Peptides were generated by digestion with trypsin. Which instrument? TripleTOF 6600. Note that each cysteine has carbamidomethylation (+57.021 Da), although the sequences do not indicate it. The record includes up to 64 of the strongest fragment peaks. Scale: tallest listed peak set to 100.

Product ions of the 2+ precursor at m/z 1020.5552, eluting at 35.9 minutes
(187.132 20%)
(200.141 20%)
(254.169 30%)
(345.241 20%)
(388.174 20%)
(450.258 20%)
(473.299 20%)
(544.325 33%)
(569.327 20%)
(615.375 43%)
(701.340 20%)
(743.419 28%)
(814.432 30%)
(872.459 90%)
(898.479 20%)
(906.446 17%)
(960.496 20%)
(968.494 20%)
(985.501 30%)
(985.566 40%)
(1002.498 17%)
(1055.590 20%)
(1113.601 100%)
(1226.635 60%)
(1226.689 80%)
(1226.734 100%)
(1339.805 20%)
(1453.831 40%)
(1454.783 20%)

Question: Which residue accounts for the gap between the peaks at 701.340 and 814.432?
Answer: The gap equals 113.092 and corresponds to leucine or isoleucine (L/I), which has a residue mass of 113.084.

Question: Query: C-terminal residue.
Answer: Arginine (R).

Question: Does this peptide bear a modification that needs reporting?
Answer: No, nothing to report.

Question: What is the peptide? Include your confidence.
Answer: TLDSGLNILQLEQAAGAAVR
Probability correct: 0.99

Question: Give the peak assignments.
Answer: 473.299 = y5, 544.325 = y6, 615.375 = y7, 743.419 = y8, 872.459 = y9, 985.566 = y10, 1113.601 = y11, 1226.689 = y12, 1339.805 = y13, 1453.831 = y14, 701.340 = b7, 814.432 = b8, 1055.590 = b10, 968.494 = y10-NH3

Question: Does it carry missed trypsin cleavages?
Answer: Missed cleavages: none.

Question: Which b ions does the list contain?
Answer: b7, b8 and b10.

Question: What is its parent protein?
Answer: UTP--glucose-1-phosphate uridylyltransferase (T265_09173, A0A075A5U2), residues 356 to 375.